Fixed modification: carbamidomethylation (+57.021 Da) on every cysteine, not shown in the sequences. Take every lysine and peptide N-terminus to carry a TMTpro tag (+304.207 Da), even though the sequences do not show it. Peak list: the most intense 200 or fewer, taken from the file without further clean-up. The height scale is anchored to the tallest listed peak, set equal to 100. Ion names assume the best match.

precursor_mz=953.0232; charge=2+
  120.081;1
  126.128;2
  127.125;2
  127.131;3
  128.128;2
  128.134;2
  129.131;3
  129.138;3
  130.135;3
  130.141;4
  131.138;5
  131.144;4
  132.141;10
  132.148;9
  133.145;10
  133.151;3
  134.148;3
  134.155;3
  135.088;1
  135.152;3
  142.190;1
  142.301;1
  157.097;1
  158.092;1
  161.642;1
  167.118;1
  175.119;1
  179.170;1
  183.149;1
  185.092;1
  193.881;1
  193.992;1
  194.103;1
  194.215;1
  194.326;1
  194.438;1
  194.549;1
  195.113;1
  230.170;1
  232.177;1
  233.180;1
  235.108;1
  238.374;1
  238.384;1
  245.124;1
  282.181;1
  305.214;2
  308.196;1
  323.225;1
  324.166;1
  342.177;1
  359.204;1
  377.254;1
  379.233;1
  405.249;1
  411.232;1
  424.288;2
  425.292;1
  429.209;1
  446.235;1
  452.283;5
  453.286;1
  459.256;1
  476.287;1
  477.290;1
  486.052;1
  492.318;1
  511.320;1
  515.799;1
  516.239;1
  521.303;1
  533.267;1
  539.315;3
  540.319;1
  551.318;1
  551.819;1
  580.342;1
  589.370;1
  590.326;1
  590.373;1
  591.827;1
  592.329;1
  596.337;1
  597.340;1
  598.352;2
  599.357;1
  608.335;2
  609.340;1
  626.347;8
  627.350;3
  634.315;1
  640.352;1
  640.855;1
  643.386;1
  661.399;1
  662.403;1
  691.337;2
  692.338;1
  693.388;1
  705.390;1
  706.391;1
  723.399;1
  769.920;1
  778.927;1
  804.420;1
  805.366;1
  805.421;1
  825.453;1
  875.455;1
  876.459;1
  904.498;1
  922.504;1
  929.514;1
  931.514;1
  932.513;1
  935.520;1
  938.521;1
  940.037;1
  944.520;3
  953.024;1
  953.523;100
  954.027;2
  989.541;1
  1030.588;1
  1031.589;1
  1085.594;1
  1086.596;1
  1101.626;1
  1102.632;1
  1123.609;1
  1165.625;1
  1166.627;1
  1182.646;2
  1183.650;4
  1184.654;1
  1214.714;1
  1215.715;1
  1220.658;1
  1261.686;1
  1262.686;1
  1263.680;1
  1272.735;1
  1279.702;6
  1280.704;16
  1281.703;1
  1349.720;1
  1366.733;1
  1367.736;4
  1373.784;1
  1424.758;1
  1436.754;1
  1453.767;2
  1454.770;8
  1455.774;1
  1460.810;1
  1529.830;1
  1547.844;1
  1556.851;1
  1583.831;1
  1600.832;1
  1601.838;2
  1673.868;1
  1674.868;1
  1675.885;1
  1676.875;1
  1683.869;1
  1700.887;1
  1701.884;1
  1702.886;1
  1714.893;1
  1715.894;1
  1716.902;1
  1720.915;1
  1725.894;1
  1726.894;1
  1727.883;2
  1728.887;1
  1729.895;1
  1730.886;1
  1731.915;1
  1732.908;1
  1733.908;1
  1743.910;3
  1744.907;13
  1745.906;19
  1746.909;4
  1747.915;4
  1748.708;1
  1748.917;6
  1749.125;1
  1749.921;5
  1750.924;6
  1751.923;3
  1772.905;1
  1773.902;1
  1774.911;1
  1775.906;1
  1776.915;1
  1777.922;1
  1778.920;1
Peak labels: 175.119: y1+, 359.204: y3+, 446.235: y4+, 533.267: y5+, 634.315: y6+, 691.337: y7+, 804.420: y8+, 875.455: y9+, 1085.594: y11+, 1182.646: y12+, 591.827: y12++, 1279.702: y13+, 640.352: y13++, 1366.733: y14+, 1453.767: y15+, 452.283: b1+, 539.315: b2+, 626.347: b3+, 723.399: b4+, 1030.588: b7+, 1101.626: b8+, 1214.714: b9+, 158.092: y1-NH3+, 245.124: y2-NH3+, 342.177: y3-NH3+, 429.209: y4-NH3+, 516.239: y5-NH3+, 1165.625: y12-NH3+, 1261.686: y13-H2O+, 521.303: b2-H2O+, 608.335: b3-H2O+, 705.390: b4-H2O+, 424.288: a1+, 511.320: a2+, 598.352: a3+, 953.024: p++, 282.181: PLA internal, 308.196: PPL internal, 379.233: PPLA internal, 405.249: PPPL internal, 476.287: PPPLA internal, 492.318: PPLAI internal, 589.370: PPPLAI internal, 120.081: imm. F, 305.214: cleaved tag, 126.128: reporter, 127.125: reporter, 127.131: reporter, 128.128: reporter, 128.134: reporter, 129.131: reporter, 129.138: reporter, 130.135: reporter, 130.141: reporter, 131.138: reporter, 131.144: reporter, 132.141: reporter, 132.148: reporter, 133.145: reporter, 133.151: reporter, 134.148: reporter, 134.155: reporter, 135.152: reporter, 425.292: a1+ M+1, 453.286: b1+ M+1, 477.290: PPPLA internal M+1, 540.319: b2+ M+1, 590.373: PPPLAI internal M+1, 592.329: y12++ M+1, 599.357: a3+ M+1, 609.340: b3-H2O+ M+1, 627.350: b3+ M+1, 692.338: y7+ M+1, 706.391: b4-H2O+ M+1, 805.421: y8+ M+1, 876.459: y9+ M+1, 1031.589: b7+ M+1, 1086.596: y11+ M+1, 1102.632: b8+ M+1, 1166.627: y12-NH3+ M+1, 1215.715: b9+ M+1
Best candidate: FSSPPPLAIGTSSPSR, 0.99
PTMs: only the fixed ones
Mass error: -0.5 ppm
Explained intensity: 37%
Cleavages seen: 13 of 15
Protein match: Ras-specific guanine nucleotide-releasing factor 1 (Rasgrf1, P27671)
Protein's organism: Mus musculus
Residues the ladder does not order: P6-L7, P14-S15

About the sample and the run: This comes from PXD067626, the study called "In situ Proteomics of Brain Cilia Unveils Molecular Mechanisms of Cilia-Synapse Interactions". The biological material was derived from Mus musculus. Proteolysis: trypsin. Method used for fragmentation: HCD.